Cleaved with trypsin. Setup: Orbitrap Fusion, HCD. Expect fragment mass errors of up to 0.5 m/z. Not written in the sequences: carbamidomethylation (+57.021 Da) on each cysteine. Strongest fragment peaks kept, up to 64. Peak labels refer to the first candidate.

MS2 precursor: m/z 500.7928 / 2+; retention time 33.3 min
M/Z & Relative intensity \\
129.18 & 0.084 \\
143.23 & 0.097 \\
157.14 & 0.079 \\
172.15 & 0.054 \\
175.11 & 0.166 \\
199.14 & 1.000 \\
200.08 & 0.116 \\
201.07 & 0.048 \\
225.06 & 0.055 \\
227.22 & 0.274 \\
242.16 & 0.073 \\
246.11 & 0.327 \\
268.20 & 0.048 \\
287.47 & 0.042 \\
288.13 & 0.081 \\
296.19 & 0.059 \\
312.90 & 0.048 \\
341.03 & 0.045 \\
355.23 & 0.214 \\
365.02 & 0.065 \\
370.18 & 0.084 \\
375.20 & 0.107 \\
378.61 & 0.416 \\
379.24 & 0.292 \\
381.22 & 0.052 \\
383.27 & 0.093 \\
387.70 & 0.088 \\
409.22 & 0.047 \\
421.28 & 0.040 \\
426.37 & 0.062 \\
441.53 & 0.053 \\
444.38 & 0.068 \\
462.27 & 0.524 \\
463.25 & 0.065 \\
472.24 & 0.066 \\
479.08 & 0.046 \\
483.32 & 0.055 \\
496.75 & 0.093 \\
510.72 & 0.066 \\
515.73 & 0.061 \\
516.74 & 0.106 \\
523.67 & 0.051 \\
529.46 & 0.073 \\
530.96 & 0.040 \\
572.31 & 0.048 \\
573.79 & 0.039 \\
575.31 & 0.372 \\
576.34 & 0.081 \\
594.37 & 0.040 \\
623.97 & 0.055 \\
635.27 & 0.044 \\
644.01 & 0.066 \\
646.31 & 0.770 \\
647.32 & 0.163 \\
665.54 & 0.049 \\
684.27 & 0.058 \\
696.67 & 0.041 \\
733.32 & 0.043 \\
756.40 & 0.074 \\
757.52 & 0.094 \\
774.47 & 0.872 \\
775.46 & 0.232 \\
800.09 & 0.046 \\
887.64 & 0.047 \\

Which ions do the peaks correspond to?
157.14: y1-H2O | 175.11: y1 | 199.14: a2 | 227.22: b2 | 246.11: y2 | 288.13: y5²⁺ | 355.23: b3 | 375.20: y3 | 387.70: y7²⁺ | 409.22: b4-NH3 | 426.37: b4 | 462.27: y4 | 463.25: y4 13C | 575.31: y5 | 576.34: y5 13C | 646.31: y6 | 647.32: y6 13C | 756.40: y7-H2O | 774.47: y7 | 775.46: y7 13C | 887.64: y8

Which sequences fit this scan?
  IIQAISEAR (firm, 99%)

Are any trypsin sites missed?
No missed cleavages.